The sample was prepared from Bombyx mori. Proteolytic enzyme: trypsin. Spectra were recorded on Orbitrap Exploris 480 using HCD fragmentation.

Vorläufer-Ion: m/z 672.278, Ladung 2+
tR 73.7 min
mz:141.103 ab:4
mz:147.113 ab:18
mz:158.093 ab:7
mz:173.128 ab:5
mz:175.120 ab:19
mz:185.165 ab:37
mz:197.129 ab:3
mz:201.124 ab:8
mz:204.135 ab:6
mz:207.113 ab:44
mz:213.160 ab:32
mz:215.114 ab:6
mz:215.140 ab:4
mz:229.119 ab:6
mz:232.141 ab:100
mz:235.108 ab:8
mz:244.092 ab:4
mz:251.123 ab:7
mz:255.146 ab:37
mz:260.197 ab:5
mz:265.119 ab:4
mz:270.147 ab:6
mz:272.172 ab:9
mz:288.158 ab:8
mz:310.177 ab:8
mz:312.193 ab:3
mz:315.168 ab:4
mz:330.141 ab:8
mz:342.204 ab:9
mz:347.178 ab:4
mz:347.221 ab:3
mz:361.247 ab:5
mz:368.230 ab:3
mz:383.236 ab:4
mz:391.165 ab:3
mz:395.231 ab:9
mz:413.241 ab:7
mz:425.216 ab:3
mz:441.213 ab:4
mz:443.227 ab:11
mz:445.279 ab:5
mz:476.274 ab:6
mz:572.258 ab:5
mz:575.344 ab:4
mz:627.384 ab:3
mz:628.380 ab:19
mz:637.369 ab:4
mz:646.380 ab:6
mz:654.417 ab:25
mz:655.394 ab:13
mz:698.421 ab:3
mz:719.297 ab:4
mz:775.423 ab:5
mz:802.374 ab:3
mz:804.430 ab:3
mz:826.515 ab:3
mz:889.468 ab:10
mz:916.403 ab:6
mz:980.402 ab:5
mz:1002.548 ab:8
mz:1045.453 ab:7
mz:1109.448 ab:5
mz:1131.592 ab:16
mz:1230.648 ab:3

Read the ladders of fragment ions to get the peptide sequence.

The precursor has m/z 672.278 and charge 2+, which gives a neutral mass of 1342.541 Da.

y series read C-terminus first; origin at water plus a proton (19.018):
y1 147.113: +128.095 = K
y2 310.177: +163.064 = Y
y3 441.213: +131.036 = M
y4 572.258: +131.045 = M
y5 719.297: +147.039 = M(+15.99)
y7 980.402: +261.105 = possibly F + N
y8 1109.448: +129.046 = E
Final y -> MH+: 234.10 = possibly A + Y, or F + S, or H + P

These singly charged ions give only part of the sequence: <gap 234.10>E<gap 261.105>M[Oxidation]MMYK.

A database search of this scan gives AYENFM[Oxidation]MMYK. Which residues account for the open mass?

Gap 234.10 -> AY (234.100)
Gap 261.105 -> NF (261.111)
Peptide mass: 1342.540 Da (calculated).

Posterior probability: 95%
Fragment matches:
147.113: y1
207.113: a2
235.108: b2
310.177: y2
441.213: y3
572.258: y4
719.297: y5
916.403: y7-CH4SO
980.402: y7
1045.453: y8-CH4SO
1109.448: y8